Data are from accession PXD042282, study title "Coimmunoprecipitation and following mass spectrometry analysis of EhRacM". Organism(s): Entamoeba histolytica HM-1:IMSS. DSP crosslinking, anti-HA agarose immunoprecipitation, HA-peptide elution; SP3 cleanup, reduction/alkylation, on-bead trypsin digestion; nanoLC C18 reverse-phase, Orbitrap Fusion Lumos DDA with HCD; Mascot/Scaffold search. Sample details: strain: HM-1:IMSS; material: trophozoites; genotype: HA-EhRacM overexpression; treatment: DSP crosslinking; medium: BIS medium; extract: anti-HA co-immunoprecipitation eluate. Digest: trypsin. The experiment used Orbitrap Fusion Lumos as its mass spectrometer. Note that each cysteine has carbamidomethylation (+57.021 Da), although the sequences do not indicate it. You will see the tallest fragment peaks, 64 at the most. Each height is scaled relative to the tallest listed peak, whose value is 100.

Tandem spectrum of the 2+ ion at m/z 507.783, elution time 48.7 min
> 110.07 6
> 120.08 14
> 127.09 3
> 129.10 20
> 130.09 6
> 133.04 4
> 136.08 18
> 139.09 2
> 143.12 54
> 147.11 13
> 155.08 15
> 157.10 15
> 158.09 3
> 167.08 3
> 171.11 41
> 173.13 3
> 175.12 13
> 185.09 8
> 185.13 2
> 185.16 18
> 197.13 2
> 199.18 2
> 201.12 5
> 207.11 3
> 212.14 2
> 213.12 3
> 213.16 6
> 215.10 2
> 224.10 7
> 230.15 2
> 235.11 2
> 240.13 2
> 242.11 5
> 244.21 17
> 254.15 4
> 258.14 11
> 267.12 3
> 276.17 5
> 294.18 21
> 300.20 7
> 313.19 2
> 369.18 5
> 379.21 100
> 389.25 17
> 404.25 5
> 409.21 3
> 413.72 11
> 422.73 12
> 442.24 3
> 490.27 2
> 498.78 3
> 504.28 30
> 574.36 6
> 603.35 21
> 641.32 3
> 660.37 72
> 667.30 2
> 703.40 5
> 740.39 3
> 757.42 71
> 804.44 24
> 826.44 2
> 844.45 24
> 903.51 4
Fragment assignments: y1 +R at 175.12, y2 +T at 276.17, y3 +L at 389.25, y4 +D at 504.28, y5 +V at 603.35, y6 +G at 660.37, y7 +P at 757.42, y7 2+ at 379.21, y8 +S at 844.45, y8 2+ at 422.73, b2 +GL at 171.11, b3 +S at 258.14, y1-NH3 at 158.09, y7-NH3 at 740.39, y8-H2O at 826.44, y8-H2O 2+ at 413.72, b3-H2O at 240.13, a2 at 143.12, a3 at 230.15, p-H2O 2+ at 498.78, int. PG-CO at 127.09, int. GV-CO at 129.10, int. PG at 155.08, int. GV at 157.10, int. SP-H2O at 167.08, int. LS-CO at 173.13, int. SP at 185.09, int. LS at 201.12, int. VD at 215.10, int. SPG-H2O at 224.10, int. SPG at 242.11, int. PGV at 254.15, int. PGVD at 369.18
Hits:
  GLSPGVDLTR	firm, 99%
Modifications: none | Chemical formula: C43H75N13O15 | Calculated monoisotopic mass: 1013.5506 Da | Explained intensity: 74% | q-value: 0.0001 | Protein's organism: Entamoeba histolytica | Neutral mass: 1013.551 Da | Residues the ladder does not order: G1-L2